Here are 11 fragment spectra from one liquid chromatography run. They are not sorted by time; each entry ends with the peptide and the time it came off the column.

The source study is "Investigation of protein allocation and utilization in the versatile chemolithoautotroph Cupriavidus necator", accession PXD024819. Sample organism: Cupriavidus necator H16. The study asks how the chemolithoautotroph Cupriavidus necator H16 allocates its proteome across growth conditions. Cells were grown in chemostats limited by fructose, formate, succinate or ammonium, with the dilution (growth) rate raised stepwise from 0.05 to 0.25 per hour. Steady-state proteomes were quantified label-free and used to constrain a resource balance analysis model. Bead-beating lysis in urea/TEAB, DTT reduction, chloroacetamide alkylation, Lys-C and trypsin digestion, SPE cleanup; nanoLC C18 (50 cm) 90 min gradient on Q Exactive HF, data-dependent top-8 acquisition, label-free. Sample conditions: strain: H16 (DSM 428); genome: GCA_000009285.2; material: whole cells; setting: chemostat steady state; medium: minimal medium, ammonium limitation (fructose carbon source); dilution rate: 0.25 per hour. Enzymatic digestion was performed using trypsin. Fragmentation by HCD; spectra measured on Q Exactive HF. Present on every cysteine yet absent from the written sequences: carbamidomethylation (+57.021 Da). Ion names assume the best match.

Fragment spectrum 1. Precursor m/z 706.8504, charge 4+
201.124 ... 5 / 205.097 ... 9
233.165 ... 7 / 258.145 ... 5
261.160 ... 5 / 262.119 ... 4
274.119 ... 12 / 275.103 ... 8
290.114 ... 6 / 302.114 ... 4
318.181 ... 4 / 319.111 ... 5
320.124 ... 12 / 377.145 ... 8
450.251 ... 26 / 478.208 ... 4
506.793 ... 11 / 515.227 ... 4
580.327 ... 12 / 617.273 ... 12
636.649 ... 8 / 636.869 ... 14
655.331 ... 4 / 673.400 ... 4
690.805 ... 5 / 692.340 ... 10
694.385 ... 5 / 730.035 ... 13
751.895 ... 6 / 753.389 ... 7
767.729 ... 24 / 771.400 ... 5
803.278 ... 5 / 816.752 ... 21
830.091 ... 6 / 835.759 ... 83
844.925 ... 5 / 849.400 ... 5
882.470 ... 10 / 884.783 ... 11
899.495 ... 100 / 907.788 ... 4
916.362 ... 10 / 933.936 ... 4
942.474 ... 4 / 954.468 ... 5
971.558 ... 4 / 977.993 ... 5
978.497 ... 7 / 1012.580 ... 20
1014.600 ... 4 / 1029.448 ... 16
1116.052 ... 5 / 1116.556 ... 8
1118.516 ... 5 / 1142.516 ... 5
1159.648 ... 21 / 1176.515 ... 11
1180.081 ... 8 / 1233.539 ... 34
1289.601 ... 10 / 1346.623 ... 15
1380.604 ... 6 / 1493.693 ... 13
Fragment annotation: y5 (673.400); y7 +PE (899.495); y7^2+ (450.251); y8 +L (1012.580); y8^2+ (506.793); y9 +F (1159.648); y9^2+ (580.327); y10^2+ +I (636.869); y11^2+ +D (694.385); y12^2+ +D (751.895); y14^2+ +GE (844.925); y17^3+ +RDD (692.340); y18^3+ +I (730.035); y19^3+ +L (767.729); y20^3+ +F (816.752); y21^3+ +G (835.759); y22^3+ +F (884.783); b3 +DGF (320.124); b4 +G (377.145); y2-NH3 (258.145); y7-NH3 (882.470); b3-H2O (302.114); int(GF) (205.097); int(FL-CO) (233.165); int(FL) (261.160); int(GFG) (262.119); int(GFL) (318.181); int(PERELQ) (753.389)
First choice: DGFGFLIRDDGEDDIFLPERELQK
Assignment confidence: firm
RT (min): 59.5

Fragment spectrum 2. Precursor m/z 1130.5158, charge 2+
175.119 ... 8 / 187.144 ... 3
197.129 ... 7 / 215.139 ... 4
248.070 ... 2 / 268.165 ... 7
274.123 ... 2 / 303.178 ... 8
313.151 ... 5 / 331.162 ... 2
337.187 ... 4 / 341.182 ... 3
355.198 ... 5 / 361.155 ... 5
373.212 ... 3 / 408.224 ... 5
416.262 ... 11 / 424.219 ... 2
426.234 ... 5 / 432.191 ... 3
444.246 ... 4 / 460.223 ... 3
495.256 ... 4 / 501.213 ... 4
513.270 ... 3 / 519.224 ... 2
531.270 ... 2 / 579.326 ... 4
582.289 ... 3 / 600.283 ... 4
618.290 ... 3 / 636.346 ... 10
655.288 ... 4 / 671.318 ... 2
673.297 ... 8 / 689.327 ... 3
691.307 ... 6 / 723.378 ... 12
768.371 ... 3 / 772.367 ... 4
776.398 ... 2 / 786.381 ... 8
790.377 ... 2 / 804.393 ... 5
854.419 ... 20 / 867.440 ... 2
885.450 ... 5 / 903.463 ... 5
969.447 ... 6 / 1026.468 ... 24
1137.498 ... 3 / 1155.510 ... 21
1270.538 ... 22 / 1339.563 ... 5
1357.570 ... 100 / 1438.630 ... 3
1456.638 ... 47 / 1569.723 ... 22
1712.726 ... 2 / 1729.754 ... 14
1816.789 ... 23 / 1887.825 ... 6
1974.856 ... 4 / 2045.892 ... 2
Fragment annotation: y1 +R (175.119); y2 +Q (303.178); y3 +L (416.262); y4 +Y (579.326); y5 +G (636.346); y6 +S (723.378); y7 +M (854.419); y8 +D (969.447); y9 +G (1026.468); y10 +E (1155.510); y11 +D (1270.538); y12 +S (1357.570); y13 +V (1456.638); y14 +L (1569.723); y15 +C (1729.754); y16 +S (1816.789); y17 +A (1887.825); y18 +S (1974.856); y19 +A (2045.892); b2 +LT (215.139); b4 +AS (373.212); b5 +A (444.246); b7 +SC (691.307); b8 +L (804.393); b9 +V (903.463); y10-H2O (1137.498); y12-H2O (1339.563); y13-H2O (1438.630); y15-NH3 (1712.726); b2-H2O (197.129); b3-H2O (268.165); b4-H2O (355.198); b5-H2O (426.234); b6-H2O (513.270); b7-H2O (673.297); b8-H2O (786.381); b9-H2O (885.450); a2 (187.144); a8 (776.398); int(SC) (248.070); int(CL) (274.123); int(TASA) (331.162); int(SCL) (361.155); int(ASCL) (432.191); int(SCLV) (460.223)
First choice: LTASASCLVSDEGDMSGYLQR
Assignment confidence: firm
RT (min): 47.0

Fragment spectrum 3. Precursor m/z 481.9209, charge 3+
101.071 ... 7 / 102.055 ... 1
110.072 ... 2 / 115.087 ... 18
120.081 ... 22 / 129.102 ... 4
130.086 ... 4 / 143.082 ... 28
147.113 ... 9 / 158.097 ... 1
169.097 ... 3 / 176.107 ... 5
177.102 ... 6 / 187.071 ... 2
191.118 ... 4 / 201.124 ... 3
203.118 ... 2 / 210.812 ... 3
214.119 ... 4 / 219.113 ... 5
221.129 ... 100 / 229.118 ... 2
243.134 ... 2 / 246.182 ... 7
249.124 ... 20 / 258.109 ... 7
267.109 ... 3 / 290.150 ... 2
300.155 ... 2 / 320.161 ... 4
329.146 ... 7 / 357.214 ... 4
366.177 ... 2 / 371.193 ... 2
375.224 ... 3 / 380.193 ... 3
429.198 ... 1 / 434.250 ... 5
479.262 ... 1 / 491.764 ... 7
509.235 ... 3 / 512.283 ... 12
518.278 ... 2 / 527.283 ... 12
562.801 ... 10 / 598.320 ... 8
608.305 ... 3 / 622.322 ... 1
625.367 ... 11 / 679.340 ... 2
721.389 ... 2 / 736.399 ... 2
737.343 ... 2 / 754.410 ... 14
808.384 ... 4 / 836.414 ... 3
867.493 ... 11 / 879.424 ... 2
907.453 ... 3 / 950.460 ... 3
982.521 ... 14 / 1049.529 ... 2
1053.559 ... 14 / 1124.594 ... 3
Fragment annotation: y1 +K (147.113); y2 +V (246.182); y3 +E (375.224); y4 +H (512.283); y5 +L (625.367); y6 +E (754.410); y7 +L (867.493); y7^2+ (434.250); y8 +D (982.521); y8^2+ (491.764); y9 +A (1053.559); y9^2+ (527.283); y10 +A (1124.594); y10^2+ (562.801); y11^2+ +A (598.320); b2 +TF (249.124); b3 +A (320.161); y1-H2O (129.102); y1-NH3 (130.086); y3-H2O (357.214); y6-H2O (736.399); y9-H2O^2+ (518.278); a2 (221.129); int(AA-CO) (115.087); int(AA) (143.082); int(AD) (187.071); int(FA-CO) (191.118); int(DL-CO) (201.124); int(AAA) (214.119); int(FA) (219.113); int(DL) (229.118); int(LE) (243.134); int(AAD) (258.109); int(HE) (267.109); int(FAA) (290.150); int(ADL) (300.155); int(AAAD) (329.146); int(HEV) (366.177); int(AADL) (371.193); int(ELH) (380.193); int(ADLE) (429.198); int(LHEV) (479.262); int(ELHE) (509.235); imm E (102.055); imm H (110.072); imm F (120.081)
First choice: TFAAADLELHEVK
Assignment confidence: firm
RT (min): 37.4

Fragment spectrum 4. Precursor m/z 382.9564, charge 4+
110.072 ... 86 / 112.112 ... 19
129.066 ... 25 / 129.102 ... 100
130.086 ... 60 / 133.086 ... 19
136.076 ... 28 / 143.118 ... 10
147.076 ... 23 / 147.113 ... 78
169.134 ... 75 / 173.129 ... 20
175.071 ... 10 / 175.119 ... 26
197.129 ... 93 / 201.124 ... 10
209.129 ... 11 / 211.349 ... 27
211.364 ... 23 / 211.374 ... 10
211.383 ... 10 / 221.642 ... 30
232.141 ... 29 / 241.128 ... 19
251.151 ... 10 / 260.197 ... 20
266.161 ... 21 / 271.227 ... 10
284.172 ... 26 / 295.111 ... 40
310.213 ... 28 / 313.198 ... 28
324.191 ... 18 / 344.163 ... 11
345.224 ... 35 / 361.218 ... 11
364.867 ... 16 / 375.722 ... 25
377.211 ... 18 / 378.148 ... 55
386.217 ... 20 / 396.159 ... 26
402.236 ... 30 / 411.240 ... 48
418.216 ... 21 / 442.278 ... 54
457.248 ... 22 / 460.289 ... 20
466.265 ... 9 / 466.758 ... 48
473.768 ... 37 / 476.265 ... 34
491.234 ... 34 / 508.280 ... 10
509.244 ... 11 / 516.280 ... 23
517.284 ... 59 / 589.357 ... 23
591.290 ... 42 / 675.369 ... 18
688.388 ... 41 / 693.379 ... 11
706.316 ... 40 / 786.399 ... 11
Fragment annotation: y1 +K (147.113); y2 +H (284.172); y7^2+ (375.722); y8^2+ +A (411.240); b2 +M(+15.99)F (295.111); b3 +T (396.159); b4 +I (509.244); y1-H2O (129.102); y1-NH3 (130.086); y2-H2O (266.161); y9-NH3^2+ (466.758); b3-H2O (378.148); b4-H2O (491.234); b5-CH4SO (516.280); int(GVR) (313.198); imm H (110.072)
First choice: M(+15.99)FTIAQAGVRPGHK
Assignment confidence: firm
RT (min): 24.0

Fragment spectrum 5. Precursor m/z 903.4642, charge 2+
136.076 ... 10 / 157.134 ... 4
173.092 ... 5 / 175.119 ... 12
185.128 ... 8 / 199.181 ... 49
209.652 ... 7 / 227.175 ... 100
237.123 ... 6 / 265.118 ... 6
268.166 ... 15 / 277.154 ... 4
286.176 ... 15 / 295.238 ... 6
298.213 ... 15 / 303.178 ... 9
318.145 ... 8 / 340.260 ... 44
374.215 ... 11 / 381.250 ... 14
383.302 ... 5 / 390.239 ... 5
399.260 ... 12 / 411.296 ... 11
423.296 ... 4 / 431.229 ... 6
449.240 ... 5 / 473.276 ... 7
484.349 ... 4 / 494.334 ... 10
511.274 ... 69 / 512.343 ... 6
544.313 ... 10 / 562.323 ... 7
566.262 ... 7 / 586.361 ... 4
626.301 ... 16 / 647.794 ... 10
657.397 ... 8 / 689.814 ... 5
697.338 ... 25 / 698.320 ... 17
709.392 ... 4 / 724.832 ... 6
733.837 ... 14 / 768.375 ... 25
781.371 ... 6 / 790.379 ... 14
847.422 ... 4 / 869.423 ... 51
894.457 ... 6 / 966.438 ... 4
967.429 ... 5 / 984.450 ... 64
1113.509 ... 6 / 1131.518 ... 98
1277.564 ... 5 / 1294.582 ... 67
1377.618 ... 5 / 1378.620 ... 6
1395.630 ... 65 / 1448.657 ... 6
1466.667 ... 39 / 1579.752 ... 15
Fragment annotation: y1 +R (175.119); y2 +Q (303.178); y3 +A (374.215); y4 +H (511.274); y5 +D (626.301); y6 +A (697.338); y7 +A (768.375); y8 +T (869.423); y9 +D (984.450); y10 +F (1131.518); y10^2+ (566.262); y11 +Y (1294.582); y11^2+ (647.794); y12 +T (1395.630); y12^2+ (698.320); y13 +A (1466.667); y13^2+ (733.837); y14 +L (1579.752); y14^2+ (790.379); b2 +LL (227.175); b3 +L (340.260); b4 +A (411.296); b5 +T (512.343); y9-H2O (966.438); y9-NH3 (967.429); y10-H2O (1113.509); y11-NH3 (1277.564); y12-H2O (1377.618); y13-H2O (1448.657); y13-H2O^2+ (724.832); y14-H2O^2+ (781.371); b5-H2O (494.334); b6-H2O (657.397); a2 (199.181); a4 (383.302); a5 (484.349); prec-H2O^2+ (894.457); int(LA-CO) (157.134); int(AT) (173.092); int(LA) (185.128); int(TY-CO) (237.123); int(TY) (265.118); int(LAT-H2O) (268.166); int(LAT) (286.176); int(LLA) (298.213); int(LLAT) (399.260); int(LATY) (449.240); imm Y (136.076); y12-H2O isotope (1378.620)
First choice: LLLATYFDTAADHAQR
Assignment confidence: firm
RT (min): 48.0

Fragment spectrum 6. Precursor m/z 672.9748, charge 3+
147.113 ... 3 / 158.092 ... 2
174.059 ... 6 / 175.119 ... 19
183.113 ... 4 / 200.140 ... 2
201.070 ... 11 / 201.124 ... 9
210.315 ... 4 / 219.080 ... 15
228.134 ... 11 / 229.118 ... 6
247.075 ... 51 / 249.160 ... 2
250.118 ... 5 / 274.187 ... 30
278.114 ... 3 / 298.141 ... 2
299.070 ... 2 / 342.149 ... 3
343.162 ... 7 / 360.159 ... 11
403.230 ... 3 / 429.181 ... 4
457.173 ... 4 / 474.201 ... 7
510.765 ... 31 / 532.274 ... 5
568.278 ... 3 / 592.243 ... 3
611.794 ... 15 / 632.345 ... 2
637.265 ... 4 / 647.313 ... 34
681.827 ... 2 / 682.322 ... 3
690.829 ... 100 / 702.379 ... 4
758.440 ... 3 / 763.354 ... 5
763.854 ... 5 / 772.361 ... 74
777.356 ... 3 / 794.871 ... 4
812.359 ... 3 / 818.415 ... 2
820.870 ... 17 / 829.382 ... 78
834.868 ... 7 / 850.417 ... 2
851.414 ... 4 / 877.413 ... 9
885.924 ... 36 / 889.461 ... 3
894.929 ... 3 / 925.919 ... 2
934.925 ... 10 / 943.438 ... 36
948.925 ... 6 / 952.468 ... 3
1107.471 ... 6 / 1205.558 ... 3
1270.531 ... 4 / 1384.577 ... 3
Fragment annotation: y1 +R (175.119); y2 +V (274.187); y3 +E (403.230); y4 +E (532.274); y8^2+ (510.765); y9^2+ +D (568.278); y10^2+ +S (611.794); y11^2+ +A (647.313); y12^2+ +S (690.829); y13^2+ +Y (772.361); y14^2+ +N (829.382); y15^2+ +L (885.924); y16^2+ +D (943.438); b2 +MD (247.075); b3 +L (360.159); b4 +N (474.201); b5 +Y (637.265); y1-NH3 (158.092); y6-NH3 (818.415); y7-NH3 (889.461); y10-NH3 (1205.558); y12-H2O^2+ (681.827); y12-NH3^2+ (682.322); y13-H2O^2+ (763.354); y13-NH3^2+ (763.854); y14-NH3^2+ (820.870); y15-NH3^2+ (877.413); y16-NH3^2+ (934.925); b3-H2O (342.149); b4-NH3 (457.173); a2 (219.080); int(LN-CO) (200.140); int(DL-CO) (201.124); int(LN) (228.134); int(DL) (229.118); int(NY-CO) (250.118); int(NY) (278.114); int(DLN) (343.162)
First choice: MDLNYSASDNAFREEVR
Assignment confidence: firm
RT (min): 38.0

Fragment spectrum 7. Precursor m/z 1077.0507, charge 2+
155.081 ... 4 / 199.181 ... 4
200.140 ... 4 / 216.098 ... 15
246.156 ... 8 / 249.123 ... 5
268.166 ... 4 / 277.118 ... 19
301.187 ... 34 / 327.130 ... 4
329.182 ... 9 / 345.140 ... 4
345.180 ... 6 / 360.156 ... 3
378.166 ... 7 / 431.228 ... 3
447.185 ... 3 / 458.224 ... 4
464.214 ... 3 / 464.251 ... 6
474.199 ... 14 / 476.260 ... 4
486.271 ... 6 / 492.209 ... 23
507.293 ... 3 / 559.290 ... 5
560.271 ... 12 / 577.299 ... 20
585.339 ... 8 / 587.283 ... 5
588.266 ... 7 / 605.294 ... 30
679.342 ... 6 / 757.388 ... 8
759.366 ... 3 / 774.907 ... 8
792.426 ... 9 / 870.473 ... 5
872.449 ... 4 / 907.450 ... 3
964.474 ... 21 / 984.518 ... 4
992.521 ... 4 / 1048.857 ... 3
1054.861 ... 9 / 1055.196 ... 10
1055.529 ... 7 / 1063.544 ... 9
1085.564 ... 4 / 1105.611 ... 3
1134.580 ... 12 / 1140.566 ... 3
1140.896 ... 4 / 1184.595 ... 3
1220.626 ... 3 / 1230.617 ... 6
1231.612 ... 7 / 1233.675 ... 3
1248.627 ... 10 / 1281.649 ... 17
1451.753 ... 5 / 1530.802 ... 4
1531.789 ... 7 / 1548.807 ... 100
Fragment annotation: y3 +PGK (301.187); y4 +Y (464.251); y6 +NT (679.342); y7 +I (792.426); y8 +D (907.450); y9 +G (964.474); y10 +V (1063.544); y11 +A (1134.580); y12 +F (1281.649); y14 +GI (1451.753); y15 +P (1548.807); y15^2+ (774.907); b2 +FE (277.118); b3 +T (378.166); b4 +N (492.209); b5 +I (605.294); b7 +PG (759.366); b8 +I (872.449); y15-H2O (1530.802); y15-NH3 (1531.789); b3-H2O (360.156); b4-H2O (474.199); b5-H2O (587.283); b5-NH3 (588.266); a2 (249.123); a4 (464.214); a5 (577.299); int(PG) (155.081); int(TN) (216.098); int(IPG) (268.166); int(ETN-H2O) (327.130); int(TNI) (329.182); int(ETN) (345.140); int(ETNI) (458.224); int(PGIFA) (486.271); int(PGIFAV) (585.339)
First choice: FETNIPGIFAVGDINTYPGK
Assignment confidence: firm
RT (min): 61.1

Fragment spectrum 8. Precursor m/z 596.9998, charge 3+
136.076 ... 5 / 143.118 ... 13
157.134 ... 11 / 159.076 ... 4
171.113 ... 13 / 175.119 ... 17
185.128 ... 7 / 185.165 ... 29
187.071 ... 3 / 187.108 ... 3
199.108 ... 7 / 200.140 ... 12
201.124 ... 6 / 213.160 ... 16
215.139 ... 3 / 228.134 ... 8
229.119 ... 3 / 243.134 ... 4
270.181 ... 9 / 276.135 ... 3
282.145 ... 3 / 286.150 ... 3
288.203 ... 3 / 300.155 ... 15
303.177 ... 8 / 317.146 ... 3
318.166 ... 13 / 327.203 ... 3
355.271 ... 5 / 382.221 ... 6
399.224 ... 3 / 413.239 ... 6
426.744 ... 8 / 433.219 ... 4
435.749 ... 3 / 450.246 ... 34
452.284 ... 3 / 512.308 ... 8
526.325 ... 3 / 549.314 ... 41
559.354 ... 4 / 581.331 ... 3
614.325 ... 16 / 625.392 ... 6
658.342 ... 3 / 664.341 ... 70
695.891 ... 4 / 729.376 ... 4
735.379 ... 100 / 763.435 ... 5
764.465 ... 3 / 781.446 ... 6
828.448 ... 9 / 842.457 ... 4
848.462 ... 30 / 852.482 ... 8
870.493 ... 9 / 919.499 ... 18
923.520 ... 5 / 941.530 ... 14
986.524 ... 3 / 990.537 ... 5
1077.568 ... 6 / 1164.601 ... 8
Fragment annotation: y1 +R (175.119); y2 +Q (303.177); y3 +F (450.246); y4 +V (549.314); y5 +D (664.341); y6 +A (735.379); y7 +I (848.462); y8 +A (919.499); y9 +A (990.537); y10 +S (1077.568); y11 +S (1164.601); b2 +VL (213.160); b3 +G (270.181); b5 +IE (512.308); b6 +L (625.392); b9 +SSA (870.493); b10 +A (941.530); y2-NH3 (286.150); y3-NH3 (433.219); b8-H2O (781.446); b9-H2O (852.482); b10-H2O (923.520); a2 (185.165); int(LG-CO) (143.118); int(AI-CO) (157.134); int(SA) (159.076); int(LG) (171.113); int(AI) (185.128); int(AD) (187.071); int(LS) (201.124); int(IE-CO) (215.139); int(IE) (243.134); int(FQ) (276.135); int(GIE-H2O) (282.145); int(GIE) (300.155); int(SSAA) (317.146); int(AAIA) (327.203); int(IADV) (399.224); int(LGIE) (413.239)
First choice: VLGIELSSAAIADVFQR
Assignment confidence: firm
RT (min): 65.7

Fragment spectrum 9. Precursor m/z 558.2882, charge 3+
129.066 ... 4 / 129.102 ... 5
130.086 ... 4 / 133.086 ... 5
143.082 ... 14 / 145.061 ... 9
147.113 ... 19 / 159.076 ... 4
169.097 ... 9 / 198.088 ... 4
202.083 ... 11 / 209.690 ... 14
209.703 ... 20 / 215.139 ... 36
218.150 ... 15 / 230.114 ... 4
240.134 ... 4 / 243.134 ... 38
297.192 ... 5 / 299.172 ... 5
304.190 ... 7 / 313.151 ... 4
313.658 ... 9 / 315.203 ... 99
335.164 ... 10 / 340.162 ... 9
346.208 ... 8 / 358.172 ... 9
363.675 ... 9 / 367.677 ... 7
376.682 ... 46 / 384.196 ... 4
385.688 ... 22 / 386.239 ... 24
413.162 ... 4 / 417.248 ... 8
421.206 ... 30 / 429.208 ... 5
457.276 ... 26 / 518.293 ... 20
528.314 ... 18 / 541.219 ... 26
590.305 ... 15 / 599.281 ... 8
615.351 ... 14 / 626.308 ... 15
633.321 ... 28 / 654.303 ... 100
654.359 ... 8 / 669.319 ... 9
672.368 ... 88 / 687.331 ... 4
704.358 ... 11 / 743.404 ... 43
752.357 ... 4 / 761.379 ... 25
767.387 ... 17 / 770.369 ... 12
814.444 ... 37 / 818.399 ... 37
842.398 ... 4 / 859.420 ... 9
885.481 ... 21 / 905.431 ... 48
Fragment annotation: y1 +K (147.113); y2 +A (218.150); y3 +P (315.203); y4 +A (386.239); y5 +A (457.276); y6 +A (528.314); y7 +S (615.351); y8 +G (672.368); y9 +A (743.404); y10 +A (814.444); y11 +A (885.481); b2 +IE (243.134); b7 (687.331); b9 +TA (859.420); y1-H2O (129.102); y1-NH3 (130.086); y3-H2O (297.192); y7-H2O^2+ (299.172); y8-H2O (654.359); b7-H2O (669.319); b8-H2O (770.369); a2 (215.139); int(AG) (129.066); int(AA) (143.082); int(GS) (145.061); int(SA) (159.076); int(AP) (169.097); int(SAA) (230.114); int(AAP) (240.134); int(AANT) (358.172)
First choice: IESAANTTAAAGSAAAPAK
Assignment confidence: firm
Likely also present: M(+15.99)GHAGALISGGADTAQAK (3+, m/z 557.94): y3 (346.208); b4 (413.162); y4 (417.248); y5 (518.293); b6 (541.219); y6 (633.321); b7 (654.303); y7 (704.358); y8 (761.379); b8 (767.387); y9 (818.399); y10 (905.431)
RT (min): 21.6

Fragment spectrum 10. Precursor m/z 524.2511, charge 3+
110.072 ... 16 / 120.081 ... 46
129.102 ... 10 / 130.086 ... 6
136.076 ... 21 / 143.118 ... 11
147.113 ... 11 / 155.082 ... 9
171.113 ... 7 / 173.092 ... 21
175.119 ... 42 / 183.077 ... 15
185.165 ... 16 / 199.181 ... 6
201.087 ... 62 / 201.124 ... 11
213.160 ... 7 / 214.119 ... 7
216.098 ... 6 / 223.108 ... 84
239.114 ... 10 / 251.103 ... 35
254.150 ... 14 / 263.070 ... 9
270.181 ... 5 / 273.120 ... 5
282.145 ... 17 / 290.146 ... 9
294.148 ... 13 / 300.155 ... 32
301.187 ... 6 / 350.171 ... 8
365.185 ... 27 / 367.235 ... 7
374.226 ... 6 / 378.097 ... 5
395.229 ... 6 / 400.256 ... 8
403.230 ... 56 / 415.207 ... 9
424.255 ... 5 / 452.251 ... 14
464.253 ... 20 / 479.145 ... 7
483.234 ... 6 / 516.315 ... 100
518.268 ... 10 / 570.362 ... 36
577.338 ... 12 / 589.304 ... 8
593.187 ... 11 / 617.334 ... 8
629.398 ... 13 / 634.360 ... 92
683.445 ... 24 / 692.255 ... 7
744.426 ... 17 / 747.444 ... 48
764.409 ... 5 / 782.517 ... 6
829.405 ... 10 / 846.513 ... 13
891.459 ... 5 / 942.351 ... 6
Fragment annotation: y1 +R (175.119); y2 +D (290.146); y3 +L (403.230); y4 +I (516.315); y5 +I (629.398); y6 +D (744.426); y7 +M(+15.99) (891.459); b2 +SY (251.103); b3 +V (350.171); b8 (942.351); y2-NH3 (273.120); a2 (223.108); int(DM(+15.99)D) (378.097); int(TDM(+15.99)D) (479.145); imm Y (136.076)
First choice: SYVNTDM(+15.99)DIILDR
Assignment confidence: firm
Likely also present: EAVLGLVAM(+15.99)K (2+, m/z 523.80): y1 (147.113); b2 (201.087); y2 (294.148); b3 (300.155); y3 (365.185); y4 (464.253); y5 (577.338); y6 (634.360); y7 (747.444); y8 (846.513)
RT (min): 41.4

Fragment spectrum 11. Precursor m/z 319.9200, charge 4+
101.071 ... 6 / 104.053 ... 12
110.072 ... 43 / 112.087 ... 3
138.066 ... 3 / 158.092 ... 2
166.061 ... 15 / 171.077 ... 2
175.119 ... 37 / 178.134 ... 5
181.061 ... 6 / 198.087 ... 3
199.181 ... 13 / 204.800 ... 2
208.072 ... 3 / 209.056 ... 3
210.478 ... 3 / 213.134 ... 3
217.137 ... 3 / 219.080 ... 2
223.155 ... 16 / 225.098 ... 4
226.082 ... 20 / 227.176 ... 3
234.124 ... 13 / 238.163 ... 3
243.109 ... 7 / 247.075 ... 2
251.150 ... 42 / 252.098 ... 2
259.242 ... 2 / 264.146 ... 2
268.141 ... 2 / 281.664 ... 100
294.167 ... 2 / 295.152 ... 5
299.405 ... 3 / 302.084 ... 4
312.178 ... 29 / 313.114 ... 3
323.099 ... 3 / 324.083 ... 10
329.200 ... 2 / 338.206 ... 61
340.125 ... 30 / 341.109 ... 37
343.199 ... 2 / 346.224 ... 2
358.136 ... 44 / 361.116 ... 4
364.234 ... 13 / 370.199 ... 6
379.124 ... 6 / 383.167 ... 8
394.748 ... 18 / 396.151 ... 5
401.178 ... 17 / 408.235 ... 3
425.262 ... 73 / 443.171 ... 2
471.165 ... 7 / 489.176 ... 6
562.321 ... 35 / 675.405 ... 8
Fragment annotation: y1 +R (175.119); y2 +H (312.178); y3 +L (425.262); y3^2+ (213.134); y4 +H (562.321); y4^2+ (281.664); y5 +L (675.405); y5^2+ (338.206); y6^2+ +I (394.748); b2 +QN (243.109); b3 +D (358.136); b4 +M (489.176); y1-NH3 (158.092); y2-H2O (294.167); y2-NH3 (295.152); y3-NH3 (408.235); b2-H2O (225.098); b2-NH3 (226.082); b3-H2O (340.125); b3-NH3 (341.109); b4-H2O (471.165); a1 (101.071); int(IL-CO) (199.181); int(DM-CO) (219.080); int(LH-CO) (223.155); int(IL) (227.176); int(DM) (247.075); int(LH) (251.150); int(NDM) (361.116); int(ILH) (364.234); imm M (104.053); imm H (110.072); imm R-NH3 (112.087)
First choice: QNDMILHLHR
Assignment confidence: firm
RT (min): 27.3